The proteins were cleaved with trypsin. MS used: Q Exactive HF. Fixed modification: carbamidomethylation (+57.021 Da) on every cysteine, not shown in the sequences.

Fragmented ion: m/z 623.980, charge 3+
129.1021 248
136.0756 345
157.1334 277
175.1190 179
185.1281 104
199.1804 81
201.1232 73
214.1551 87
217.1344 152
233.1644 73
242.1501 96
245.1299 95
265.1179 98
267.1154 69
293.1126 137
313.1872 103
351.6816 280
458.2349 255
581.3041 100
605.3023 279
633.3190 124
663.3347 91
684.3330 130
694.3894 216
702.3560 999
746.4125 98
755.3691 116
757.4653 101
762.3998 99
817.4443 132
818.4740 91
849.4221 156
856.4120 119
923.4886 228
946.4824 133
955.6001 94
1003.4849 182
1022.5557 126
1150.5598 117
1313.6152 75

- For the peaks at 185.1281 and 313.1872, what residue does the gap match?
  Subtraction gives 128.0591, which matches the residue mass of glutamine (Q) (128.0586).

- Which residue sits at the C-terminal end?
  K = lysine.

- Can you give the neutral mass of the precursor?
  From (m/z − 1.00728) × 3 we get 1868.918 Da.

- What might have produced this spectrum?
  ALQLMYFFTAGHDEVK (prob. 0.99)

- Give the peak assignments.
  y6 at 684.3330 | y7 at 755.3691 | y8 at 856.4120 | y9 at 1003.4849 | y10 at 1150.5598 | y11 at 1313.6152 | b2 at 185.1281 | b3 at 313.1872 | y1-H2O at 129.1021 | a2 at 157.1334 | LQ-CO internal at 214.1551 | LQ internal at 242.1501 | LM internal at 245.1299 | imm(Y) at 136.0756
Another precursor seems to contribute: FIKEYLEVFPFGPER/3 at m/z 624.33, with y1 at 175.1190 | y4 at 458.2349 | y5 at 605.3023 | y6 at 702.3560 | y7 at 849.4221 | b7 at 923.4886 | b8 at 1022.5557